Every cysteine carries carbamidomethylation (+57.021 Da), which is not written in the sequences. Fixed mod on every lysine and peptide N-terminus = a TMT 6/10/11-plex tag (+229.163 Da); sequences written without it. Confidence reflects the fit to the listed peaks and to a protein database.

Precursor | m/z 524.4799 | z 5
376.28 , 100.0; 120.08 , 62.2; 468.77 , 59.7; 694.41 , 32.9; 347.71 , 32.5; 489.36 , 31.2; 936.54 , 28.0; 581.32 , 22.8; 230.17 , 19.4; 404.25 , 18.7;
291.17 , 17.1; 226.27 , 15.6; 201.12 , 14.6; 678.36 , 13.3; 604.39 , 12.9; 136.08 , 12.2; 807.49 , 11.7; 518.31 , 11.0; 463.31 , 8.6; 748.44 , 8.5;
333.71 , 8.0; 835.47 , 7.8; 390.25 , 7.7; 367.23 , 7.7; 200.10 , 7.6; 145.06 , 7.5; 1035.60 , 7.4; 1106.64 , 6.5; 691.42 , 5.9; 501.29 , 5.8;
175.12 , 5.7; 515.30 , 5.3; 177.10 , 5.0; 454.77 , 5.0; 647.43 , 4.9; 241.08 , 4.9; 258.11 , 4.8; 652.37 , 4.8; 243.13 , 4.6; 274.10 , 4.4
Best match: HVDLLEVAQETDGFSGSDLK [confident, 99%]
Mods: only the fixed ones | Formula: C109[13C]8H186N26[15N]2O39 | Mass error: -0.4 ppm | Matched intensity: 81% | Cleavages seen: 13 of 19 | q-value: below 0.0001 | Protein: Outer mitochondrial transmembrane helix translocase (ATAD1, Q8NBU5) | Organism: Homo sapiens | Observed mass: 2617.363 Da
Ion assignments:
120.08  immonium F
145.06  internal SG
200.10  internal AQ
230.17  tag ion
243.13  internal LE
258.11  internal QE
274.10  internal TDG
291.17  b3^2
347.71  b4^2
367.23  b1
376.28  y1
404.25  b5^2
468.77  b6^2
489.36  y2
518.31  b7^2
581.32  b3
604.39  y3
691.42  y4
694.41  b4
748.44  y5
807.49  b5
835.47  y6
936.54  b6
1035.60  b7
1106.64  b8

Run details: Organism: Homo sapiens. Recorded for this sample: strain: SaOS-2; material: osteosarcoma cells; tmt mix: MST4 overexpression and empty vector control, three replicates each. Digest: trypsin. Acquired on Orbitrap Fusion with HCD.